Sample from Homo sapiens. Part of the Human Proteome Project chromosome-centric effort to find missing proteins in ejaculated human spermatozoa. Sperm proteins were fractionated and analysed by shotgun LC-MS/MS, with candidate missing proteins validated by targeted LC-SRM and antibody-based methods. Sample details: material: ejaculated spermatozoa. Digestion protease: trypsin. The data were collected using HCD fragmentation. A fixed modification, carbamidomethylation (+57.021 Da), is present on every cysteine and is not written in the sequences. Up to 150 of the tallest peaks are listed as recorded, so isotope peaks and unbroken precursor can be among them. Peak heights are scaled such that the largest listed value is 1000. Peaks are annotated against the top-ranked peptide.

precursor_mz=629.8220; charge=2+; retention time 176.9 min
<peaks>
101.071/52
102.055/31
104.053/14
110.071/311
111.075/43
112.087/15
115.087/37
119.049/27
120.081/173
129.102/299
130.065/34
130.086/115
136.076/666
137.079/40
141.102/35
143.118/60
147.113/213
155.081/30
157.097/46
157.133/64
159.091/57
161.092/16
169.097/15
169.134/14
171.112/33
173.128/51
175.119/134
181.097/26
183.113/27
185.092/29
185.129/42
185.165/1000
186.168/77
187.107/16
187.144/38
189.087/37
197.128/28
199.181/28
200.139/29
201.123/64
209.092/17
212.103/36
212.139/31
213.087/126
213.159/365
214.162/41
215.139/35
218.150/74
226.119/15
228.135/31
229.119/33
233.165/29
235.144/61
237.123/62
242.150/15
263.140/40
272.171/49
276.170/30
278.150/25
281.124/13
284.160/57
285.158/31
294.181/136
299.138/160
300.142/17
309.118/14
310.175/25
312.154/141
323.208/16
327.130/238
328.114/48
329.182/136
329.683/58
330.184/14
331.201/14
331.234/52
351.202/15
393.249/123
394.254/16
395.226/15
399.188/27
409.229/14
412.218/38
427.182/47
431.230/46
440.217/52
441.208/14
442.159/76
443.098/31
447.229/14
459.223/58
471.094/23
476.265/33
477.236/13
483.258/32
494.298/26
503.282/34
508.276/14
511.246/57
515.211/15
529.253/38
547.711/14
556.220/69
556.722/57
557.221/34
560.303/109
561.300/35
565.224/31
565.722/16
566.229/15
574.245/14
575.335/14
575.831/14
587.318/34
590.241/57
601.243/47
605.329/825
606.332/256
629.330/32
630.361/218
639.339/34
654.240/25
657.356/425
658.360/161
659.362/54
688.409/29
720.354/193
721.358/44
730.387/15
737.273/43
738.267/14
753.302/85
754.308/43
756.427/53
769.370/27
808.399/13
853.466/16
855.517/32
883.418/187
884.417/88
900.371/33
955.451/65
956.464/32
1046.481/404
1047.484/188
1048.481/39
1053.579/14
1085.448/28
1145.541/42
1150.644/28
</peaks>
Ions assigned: 120.08 (F immonium), 129.10 (y1-H2O), 130.09 (y1-NH3), 136.08 (Y immonium), 137.08 (Y immonium 13C), 147.11 (y1), 185.09 (internal-DP-CO), 185.17 (a2), 186.17 (a2 13C), 213.09 (internal-DP), 213.16 (b2), 214.16 (b2 13C), 235.14 (internal-VY-CO), 263.14 (internal-VY), 276.17 (y2-H2O), 294.18 (y2), 312.15 (internal-PDV), 328.11 (internal-DPD), 393.25 (y3), 394.25 (y3 13C), 427.18 (internal-DPDV), 442.16 (internal-YYD), 459.22 (internal-PDVF), 508.28 (y4), 587.32 (y5-H2O), 605.33 (y5), 606.33 (y5 13C), 720.35 (y6), 721.36 (y6 13C), 883.42 (y7), 884.42 (y7 13C), 1046.48 (y8), 1047.48 (y8 13C), 1048.48 (y8 13C2), 1145.54 (y9)
Top hit: IVYYDPDVFK, 99%
Modifications: none
Formula: C62H87N11O17
Theoretical neutral mass: 1257.6281 Da
Mass error: +1.0 ppm
Explained intensity: 54%
Bonds covered: 9 of 9
Source protein: Sperm microtubule associated protein 2-like (SPMAP2L, P0DJG4)
Protein positions: 433-442
Species: Homo sapiens
Neutral mass: 1257.629 Da